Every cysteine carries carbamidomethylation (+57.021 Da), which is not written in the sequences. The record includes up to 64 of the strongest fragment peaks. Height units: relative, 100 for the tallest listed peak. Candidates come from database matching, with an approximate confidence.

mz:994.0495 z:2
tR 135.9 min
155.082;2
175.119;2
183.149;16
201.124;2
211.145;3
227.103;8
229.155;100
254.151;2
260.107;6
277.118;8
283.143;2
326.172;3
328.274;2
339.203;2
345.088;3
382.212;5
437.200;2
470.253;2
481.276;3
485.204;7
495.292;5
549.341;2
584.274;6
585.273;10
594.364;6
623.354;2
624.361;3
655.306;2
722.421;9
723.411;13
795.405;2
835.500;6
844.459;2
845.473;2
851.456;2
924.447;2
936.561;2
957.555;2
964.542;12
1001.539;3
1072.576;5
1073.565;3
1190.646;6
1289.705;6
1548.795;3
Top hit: AGLPGVQVIEPEVMQPIPL (confident)
PTMs: none | Formula: C91H151N21O26S | Theoretical neutral mass: 1986.0860 Da | Protein: UPF0173 metal-dependent hydrolase Pden_0574 (Pden_0574, A1AZJ2) | Taxon: Paracoccus denitrificans | Neutral mass: 1986.084 Da | Residues the ladder does not order: A1-P4, G5-V6, P11-E12, M14-Q15, P16-I17, P18-L19
Explained peaks:
155.082,internal-PG
211.145,y2-H2O
227.103,internal-EP
229.155,y2
254.151,internal-PGV
260.107,internal-MQ
326.172,internal-PEV
339.203,b4
382.212,internal-PGVQ
481.276,internal-PGVQV
495.292,b6
585.273,internal-PEVMQ
594.364,internal-PGVQVI
623.354,b7
722.421,b8
835.500,b9
964.542,b10
1190.646,b12
1289.705,b13
1548.795,b15

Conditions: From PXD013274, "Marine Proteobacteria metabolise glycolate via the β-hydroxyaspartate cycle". organism=Paracoccus denitrificans PD1222. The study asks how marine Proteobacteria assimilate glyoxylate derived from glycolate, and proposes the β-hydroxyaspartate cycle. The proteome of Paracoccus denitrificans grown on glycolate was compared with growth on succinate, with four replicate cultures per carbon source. Conditions of this sample: strain: PD1222; material: cells; time: mid-exponential phase; extract: SDS lysate, tryptic peptides (SP3). Digested with trypsin. Instrument for these spectra: Q Exactive.